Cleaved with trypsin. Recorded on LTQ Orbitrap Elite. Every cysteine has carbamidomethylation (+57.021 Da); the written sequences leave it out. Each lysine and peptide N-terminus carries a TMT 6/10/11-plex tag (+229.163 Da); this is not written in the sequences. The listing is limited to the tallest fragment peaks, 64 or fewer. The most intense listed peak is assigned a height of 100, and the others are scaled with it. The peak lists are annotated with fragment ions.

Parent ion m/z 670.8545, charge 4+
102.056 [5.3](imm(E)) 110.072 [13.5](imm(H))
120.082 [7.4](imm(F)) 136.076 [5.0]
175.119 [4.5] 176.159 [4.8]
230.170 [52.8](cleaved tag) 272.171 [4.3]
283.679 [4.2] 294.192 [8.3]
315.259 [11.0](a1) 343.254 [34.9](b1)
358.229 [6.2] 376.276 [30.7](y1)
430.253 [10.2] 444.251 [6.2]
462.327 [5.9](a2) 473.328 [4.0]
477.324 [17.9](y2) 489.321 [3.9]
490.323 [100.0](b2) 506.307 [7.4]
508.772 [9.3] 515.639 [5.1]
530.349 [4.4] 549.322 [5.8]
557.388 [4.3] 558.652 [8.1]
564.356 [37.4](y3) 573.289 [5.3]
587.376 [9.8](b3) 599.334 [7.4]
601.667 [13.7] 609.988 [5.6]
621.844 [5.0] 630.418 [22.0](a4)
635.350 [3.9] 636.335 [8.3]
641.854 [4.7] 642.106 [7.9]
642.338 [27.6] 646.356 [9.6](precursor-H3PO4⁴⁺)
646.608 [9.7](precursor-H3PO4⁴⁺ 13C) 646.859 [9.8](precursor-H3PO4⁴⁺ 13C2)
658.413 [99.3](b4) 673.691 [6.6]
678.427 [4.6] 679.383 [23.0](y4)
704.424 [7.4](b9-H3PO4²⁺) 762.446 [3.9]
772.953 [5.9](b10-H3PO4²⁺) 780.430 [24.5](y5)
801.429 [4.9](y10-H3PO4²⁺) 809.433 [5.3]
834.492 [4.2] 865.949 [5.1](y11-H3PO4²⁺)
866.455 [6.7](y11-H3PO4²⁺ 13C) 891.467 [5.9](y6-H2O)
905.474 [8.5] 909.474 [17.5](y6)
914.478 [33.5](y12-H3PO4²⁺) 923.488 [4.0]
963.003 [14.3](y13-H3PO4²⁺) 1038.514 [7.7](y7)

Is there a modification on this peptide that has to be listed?
Yes, as follows: phosphorylation on S9.

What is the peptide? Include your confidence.
LFPAPPEKS[Phospho]HEETDSTK
Match probability: 0.99

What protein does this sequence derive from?
Secretogranin-3 (Scg3, P47868), residues 357 to 373.